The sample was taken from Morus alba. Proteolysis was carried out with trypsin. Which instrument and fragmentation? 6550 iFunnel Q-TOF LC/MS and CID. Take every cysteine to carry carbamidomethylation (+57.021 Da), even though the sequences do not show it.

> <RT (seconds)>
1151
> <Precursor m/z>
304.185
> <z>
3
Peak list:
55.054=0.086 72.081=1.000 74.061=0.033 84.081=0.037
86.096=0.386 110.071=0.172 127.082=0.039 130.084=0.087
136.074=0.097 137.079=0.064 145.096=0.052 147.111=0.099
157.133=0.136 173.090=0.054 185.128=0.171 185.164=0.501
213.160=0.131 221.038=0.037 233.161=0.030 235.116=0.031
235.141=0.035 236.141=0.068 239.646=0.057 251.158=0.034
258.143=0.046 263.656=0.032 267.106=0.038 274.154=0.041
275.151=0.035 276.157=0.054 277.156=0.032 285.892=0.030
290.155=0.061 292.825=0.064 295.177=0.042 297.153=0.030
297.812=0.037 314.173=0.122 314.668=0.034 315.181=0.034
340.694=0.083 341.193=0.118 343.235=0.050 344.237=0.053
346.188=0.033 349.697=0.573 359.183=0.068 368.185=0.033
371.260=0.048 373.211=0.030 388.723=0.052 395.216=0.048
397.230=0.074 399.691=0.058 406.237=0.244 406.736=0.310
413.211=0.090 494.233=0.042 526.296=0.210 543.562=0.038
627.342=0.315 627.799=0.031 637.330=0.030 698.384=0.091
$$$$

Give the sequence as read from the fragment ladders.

Precursor: m/z 304.185; charge: 3+; neutral mass: 909.533 Da.

y ions in order from the C-terminus, measured from water plus a proton (19.018):
y1 147.111: +128.093 = K
y2 276.157: +129.046 = E
y3 413.211: +137.054 = H
y4 526.296: +113.085 = L/I
y5 627.342: +101.046 = T
y6 698.384: +71.042 = A
Last y -> MH+ (whole peptide): 212.16 = maybe L/I + V; order not shown

So far the sequence reads <gap 212.16>ATLHEK, with masses in place of the unread parts. L stands for leucine or isoleucine, which have the same mass.

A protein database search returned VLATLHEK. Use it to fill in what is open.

212.16 Da is VL, whose residues add up to 212.152.
The whole peptide comes to 909.528 Da, against 909.533 measured.

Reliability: high
Marked peaks: 72.081 (immonium V) | 74.061 (y1 2+) | 84.081 (immonium K-NH3) | 86.096 (immonium L/I) | 110.071 (immonium H) | 130.084 (y1-NH3) | 147.111 (y1) | 157.133 (int LA-CO) | 185.128 (int LA) | 185.164 (a2) | 213.160 (b2) | 258.143 (y2-H2O) | 263.656 (y4 2+) | 276.157 (y2) | 314.173 (y5 2+) | 340.694 (y6-H2O 2+) | 349.697 (y6 2+) | 397.230 (y7-H2O 2+) | 406.237 (y7 2+) | 413.211 (y3) | 526.296 (y4) | 627.342 (y5) | 698.384 (y6)